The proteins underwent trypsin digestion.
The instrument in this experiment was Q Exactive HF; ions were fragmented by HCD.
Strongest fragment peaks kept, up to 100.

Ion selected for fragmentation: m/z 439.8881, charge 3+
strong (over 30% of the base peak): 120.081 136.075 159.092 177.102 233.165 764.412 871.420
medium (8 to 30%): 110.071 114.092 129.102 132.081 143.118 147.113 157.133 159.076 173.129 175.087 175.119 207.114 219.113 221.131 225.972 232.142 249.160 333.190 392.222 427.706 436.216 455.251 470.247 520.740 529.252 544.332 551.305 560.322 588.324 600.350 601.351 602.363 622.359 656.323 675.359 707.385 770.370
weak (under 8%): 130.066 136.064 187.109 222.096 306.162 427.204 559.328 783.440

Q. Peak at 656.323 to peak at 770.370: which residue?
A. A gap of 114.047 fits asparagine (N), residue mass 114.043.

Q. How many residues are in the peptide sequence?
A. Length: 10 residues.

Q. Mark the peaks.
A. 175.12 (y1); 232.14 (y2); 333.19 (y3); 470.25 (y4); 656.32 (y5); 770.37 (y6); 871.42 (y7); 436.22 (y7(2+)); 529.25 (y8(2+)); 427.20 (y7-H2O(2+)); 427.71 (y7-NH3(2+)); 520.74 (y8-NH3(2+)); 233.17 (a2); 159.08 (int(TG)); 110.07 (Imm-H); 120.08 (Imm-F); 159.09 (Imm-W)

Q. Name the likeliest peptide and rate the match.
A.
  IFWTNWHTGR (confidence 99%)

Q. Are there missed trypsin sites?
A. Count: 0.

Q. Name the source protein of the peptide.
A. EGF-like domain-containing protein (F2P81_011590, A0A6A4SW21), residues 3913 to 3922 (not unique: other genes encoding it, 2).